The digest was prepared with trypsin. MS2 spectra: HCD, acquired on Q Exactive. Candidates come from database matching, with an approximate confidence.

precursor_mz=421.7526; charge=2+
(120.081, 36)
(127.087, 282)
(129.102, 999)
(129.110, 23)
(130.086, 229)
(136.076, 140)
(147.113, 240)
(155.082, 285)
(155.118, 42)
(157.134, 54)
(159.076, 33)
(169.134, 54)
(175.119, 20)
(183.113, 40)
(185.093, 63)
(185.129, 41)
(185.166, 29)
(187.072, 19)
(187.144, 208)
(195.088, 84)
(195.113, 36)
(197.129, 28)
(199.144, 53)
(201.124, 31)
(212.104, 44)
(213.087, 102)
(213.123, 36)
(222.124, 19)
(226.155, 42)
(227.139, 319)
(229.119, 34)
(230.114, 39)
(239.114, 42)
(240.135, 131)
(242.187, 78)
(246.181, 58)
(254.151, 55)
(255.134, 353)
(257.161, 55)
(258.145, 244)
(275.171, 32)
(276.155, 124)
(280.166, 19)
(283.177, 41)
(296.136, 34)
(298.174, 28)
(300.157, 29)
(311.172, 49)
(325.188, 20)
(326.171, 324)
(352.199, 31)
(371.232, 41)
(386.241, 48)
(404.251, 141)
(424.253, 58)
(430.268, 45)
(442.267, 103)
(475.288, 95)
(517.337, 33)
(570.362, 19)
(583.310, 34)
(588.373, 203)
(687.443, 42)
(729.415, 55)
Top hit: [+26.0157]-LDALKEK, 85%
Calculated mass: 841.4909 Da; Matched intensity: 56%; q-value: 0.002
Peak assignments:
y1-H2O 129.102
y1-NH3 130.086
y1 147.113
a2 227.139
b2 255.134
y2-H2O 258.145
b5-H2O++ 275.171
y2 276.155
a3 298.174
int(DAL) 300.157
b3 326.171
y6++ 352.199
int(LKE) 371.232
y3-H2O 386.241
y3 404.251
int(ALKE) 442.267
y4 517.337
y5-H2O 570.362
y5 588.373